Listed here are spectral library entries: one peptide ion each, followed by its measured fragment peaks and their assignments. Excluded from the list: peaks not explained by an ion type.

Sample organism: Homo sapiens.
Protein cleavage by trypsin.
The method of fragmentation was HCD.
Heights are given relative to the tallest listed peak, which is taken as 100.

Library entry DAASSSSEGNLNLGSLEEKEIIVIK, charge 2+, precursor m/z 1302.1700
-----
129.102,53% y1-H2O
130.086,40% y1-NH3
147.113,57% y1
185.165,12% internal IV-CO
187.072,34% b2
213.160,23% internal IV
258.109,31% b3
260.197,100% y2
327.129,12% b4-H2O
345.142,32% b4
359.265,89% y3
414.164,27% b5-H2O
432.172,10% b5
472.349,68% y4
501.193,10% b6-H2O
585.436,28% y5
714.478,28% y6
717.270,21% b8-H2O
842.568,21% y7
935.042,12% y17^2
971.620,27% y8
999.540,34% y18^2
1001.434,10% b11-H2O
1009.963,21% b20^2
1019.433,45% b11
1043.069,22% y19^2
1086.585,12% y20^2
1087.088,21% y20^2 13C
1100.642,23% y9
1130.095,23% y21^2
1173.620,11% y22^2
1174.122,25% y22^2 13C
1209.130,10% y23^2
1213.736,26% y10
1246.566,37% b13
1293.157,31% precursor-H2O^2
1293.666,68% precursor-NH3^2
1357.798,91% y12
1470.869,36% y13
1584.919,50% y14
1698.002,12% y15
1869.070,30% y17
-----
Certainty: secure